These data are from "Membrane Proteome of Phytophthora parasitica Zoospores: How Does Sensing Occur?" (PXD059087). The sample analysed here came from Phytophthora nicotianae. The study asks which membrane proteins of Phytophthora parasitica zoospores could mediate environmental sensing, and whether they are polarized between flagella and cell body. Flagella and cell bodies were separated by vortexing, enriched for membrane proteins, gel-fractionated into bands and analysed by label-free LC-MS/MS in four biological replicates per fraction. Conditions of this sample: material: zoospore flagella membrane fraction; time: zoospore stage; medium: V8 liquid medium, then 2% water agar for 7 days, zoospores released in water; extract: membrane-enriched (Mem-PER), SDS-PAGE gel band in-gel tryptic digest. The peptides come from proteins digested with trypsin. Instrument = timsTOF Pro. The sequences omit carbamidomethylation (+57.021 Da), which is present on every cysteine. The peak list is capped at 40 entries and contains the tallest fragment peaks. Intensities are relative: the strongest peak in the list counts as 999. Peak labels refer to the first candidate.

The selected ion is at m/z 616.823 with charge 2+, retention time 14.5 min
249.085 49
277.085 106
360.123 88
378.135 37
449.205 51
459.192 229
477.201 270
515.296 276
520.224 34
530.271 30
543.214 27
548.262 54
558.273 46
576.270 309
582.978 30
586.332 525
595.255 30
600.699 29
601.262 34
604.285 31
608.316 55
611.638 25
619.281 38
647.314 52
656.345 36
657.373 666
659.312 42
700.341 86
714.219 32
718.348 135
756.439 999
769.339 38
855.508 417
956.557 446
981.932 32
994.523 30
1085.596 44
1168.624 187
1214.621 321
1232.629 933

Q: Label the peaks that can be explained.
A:
- 277.09: b2
- 360.12: b3-H2O
- 378.14: b3
- 449.21: a4
- 459.19: b4-H2O
- 477.20: b4
- 515.30: y5
- 576.27: b5
- 586.33: y6
- 647.31: b6
- 657.37: y7
- 700.34: b7-H2O
- 718.35: b7
- 756.44: y8
- 855.51: y9
- 956.56: y10
- 994.52: b11-CH4SO
- 1085.60: y11
- 1232.63: p

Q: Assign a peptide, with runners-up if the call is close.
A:
#1 M(ox)ETVVAAPVSGR [almost certain, 99%]

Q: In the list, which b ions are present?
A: b2, b3, b4, b5, b6 and b7.

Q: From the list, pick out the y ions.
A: y5, y6, y7, y8, y9, y10 and y11.

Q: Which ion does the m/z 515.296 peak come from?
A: The identity of the m/z 515.296 peak is y5: the last 5 residues (PVSGR), charge 1+.